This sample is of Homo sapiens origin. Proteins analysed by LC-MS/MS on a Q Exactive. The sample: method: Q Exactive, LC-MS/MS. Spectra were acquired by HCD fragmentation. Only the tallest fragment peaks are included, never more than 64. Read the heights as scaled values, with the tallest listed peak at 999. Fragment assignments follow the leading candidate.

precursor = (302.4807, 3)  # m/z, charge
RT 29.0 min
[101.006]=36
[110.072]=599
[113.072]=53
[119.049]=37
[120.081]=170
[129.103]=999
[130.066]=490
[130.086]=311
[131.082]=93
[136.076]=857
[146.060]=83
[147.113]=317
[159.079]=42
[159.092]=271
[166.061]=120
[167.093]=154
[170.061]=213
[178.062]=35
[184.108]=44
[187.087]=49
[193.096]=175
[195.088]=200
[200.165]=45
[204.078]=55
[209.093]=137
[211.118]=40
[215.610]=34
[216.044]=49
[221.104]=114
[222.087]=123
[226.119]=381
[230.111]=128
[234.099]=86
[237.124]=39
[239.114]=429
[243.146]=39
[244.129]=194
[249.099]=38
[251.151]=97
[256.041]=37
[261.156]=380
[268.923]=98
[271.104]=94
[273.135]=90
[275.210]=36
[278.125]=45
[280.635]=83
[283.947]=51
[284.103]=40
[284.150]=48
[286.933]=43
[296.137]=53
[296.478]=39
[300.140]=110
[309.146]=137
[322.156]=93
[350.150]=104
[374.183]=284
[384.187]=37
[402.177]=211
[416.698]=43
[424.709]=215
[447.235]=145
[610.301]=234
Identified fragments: 110.07 imm. H | 129.10 y1-H2O | 130.09 y1-NH3 | 131.08 y2^2 | 136.08 imm. Y | 147.11 y1 | 159.08 b2 | 159.09 imm. W | 211.12 TH-CO internal | 215.61 y3-NH3^2 | 221.10 TH-H2O internal | 239.11 TH internal | 243.15 y2-H2O | 244.13 y2-NH3 | 261.16 y2 | 278.13 b3-H2O | 296.14 b3 | 296.48 parent-H2O^3 | 322.16 YW-CO internal | 350.15 YW internal | 374.18 y5^2 | 402.18 THY internal | 424.71 y6^2 | 447.24 y3 | 610.30 y4
ID: GTHYWNK [confident]
Modified residues: none
Elemental formula: C42H56N12O11
Calculated monoisotopic mass: 904.4192 Da
Error: +1.2 ppm
Share of listed intensity explained: 61%
Cleavages seen: 6 of 6
Protein match: Dihydropyrimidinase (DPYS, Q14117)
Observed mass: 904.420 Da